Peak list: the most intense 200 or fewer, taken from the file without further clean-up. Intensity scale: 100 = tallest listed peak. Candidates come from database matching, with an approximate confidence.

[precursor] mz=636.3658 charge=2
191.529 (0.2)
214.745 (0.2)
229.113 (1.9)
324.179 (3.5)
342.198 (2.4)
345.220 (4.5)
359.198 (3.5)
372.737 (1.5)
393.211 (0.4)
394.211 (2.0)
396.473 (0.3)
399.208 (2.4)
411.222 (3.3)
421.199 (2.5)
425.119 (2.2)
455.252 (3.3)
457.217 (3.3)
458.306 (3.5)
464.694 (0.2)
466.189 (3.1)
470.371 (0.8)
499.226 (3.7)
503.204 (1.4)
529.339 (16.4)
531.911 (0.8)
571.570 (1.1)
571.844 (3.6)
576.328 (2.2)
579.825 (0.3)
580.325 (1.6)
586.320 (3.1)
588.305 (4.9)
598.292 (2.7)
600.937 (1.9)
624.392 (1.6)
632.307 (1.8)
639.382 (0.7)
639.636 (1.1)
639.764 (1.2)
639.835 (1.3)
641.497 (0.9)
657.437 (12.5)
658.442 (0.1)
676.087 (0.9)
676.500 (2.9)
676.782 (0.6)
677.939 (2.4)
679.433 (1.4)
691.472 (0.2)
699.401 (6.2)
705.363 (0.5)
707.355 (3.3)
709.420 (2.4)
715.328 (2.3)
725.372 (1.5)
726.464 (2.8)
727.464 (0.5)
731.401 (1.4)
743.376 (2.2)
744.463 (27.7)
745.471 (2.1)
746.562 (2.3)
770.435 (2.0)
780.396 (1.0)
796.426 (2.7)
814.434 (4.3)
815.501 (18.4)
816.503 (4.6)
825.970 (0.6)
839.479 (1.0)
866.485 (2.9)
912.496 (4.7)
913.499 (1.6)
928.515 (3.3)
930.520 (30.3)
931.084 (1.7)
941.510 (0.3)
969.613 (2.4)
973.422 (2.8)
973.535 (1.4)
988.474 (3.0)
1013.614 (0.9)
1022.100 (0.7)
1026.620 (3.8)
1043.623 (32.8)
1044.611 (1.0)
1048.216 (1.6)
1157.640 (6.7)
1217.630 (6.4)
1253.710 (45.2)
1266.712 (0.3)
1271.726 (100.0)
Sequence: EVLDASKALLGR, very strong
Mass error: -5.9 ppm; Share of listed intensity explained: 64%; Protein: Signal transducer and activator of transcription 2 (STAT2, P52630); Protein positions: 212-223; Species: Homo sapiens; Measured neutral mass: 1270.717 Da; Stretches of unproven order: L10-R12
Assignments: {"229.113": "b2", "324.179": "b3-H2O", "342.198": "b3", "345.220": "y3", "372.737": "y7^2", "399.208": "b8-NH3^2", "455.252": "b9-H2O^2", "457.217": "b4", "458.306": "y4", "529.339": "y5", "571.844": "y11^2", "657.437": "y6", "658.442": "y6 M+1", "725.372": "b7-H2O", "726.464": "y7-H2O", "727.464": "y7-H2O M+1", "743.376": "b7", "744.463": "y7", "745.471": "y7 M+1", "796.426": "b8-H2O", "814.434": "b8", "815.501": "y8", "816.503": "y8 M+1", "912.496": "y9-H2O", "913.499": "y9-H2O M+1", "930.520": "y9", "1043.623": "y10", "1044.611": "y10 M+1", "1271.726": "prec"}

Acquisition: The sample was obtained from Homo sapiens. Sample conditions: material: pleural effusion cells; clinical group: epithelioid malignant pleural mesothelioma; extract: HLA class I peptides (W6/32 immunoprecipitation). Was there a digestion step? No, the peptides were measured without protease treatment. These spectra were measured on Bruker Daltonics timsTOF series.